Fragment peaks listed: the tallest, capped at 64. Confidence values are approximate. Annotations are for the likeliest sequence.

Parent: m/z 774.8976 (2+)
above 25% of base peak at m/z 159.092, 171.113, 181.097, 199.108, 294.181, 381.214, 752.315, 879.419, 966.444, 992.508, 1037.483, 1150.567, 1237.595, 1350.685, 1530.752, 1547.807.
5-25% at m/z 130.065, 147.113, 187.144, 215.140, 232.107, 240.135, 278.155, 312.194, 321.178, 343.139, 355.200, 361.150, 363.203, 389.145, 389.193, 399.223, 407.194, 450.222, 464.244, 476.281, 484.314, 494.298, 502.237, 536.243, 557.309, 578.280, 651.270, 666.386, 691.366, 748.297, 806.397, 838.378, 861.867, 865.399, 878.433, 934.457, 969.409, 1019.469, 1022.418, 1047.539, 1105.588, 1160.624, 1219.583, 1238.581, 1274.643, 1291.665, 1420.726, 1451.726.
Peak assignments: 147.11 y1+, 171.11 a2+, 181.10 b2-H2O+, 187.14 internal TL-CO, 199.11 b2+, 215.14 internal TL, 278.16 y2+, 294.18 b3-H2O+, 312.19 b3+, 381.21 b4-H2O+, 399.22 b4+, 407.19 y3+, 494.30 b5-H2O+, 536.24 y4+, 651.27 y5+, 666.39 b7-H2O+, 752.32 y6+, 865.40 y7+, 966.44 y8+, 1019.47 y9-H2O+, 1037.48 y9+, 1150.57 y10+, 1219.58 y11-H2O+, 1237.60 y11+, 1350.69 y12+, 1451.73 y13+
Putative IDs:
1. PTLSLATITDEEMK | 99%
Modified residues: none
Error: +3.5 ppm
Cleavages seen: 13 of 13
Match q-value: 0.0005
Protein match: Nuclear mitotic apparatus protein 1 (Numa1, E9Q7G0)
Position in protein: 1926-1939
Order taken from the database: none

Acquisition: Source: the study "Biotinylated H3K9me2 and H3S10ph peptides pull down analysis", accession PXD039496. Sample origin: Mus musculus. Recorded for this sample: strain: EGFP-SSC cell line; material: spermatogonial stem cell lysate; treatment: H3S10ph peptide bait; time: 48 h differentiation co-culture; extract: biotin-streptavidin peptide pull-down, on-bead digest. Proteins were subjected to digestion with trypsin. Instrument = Orbitrap Fusion Lumos. Processing: isotope clusters collapsed and converted to charge 1; other peaks left as measured.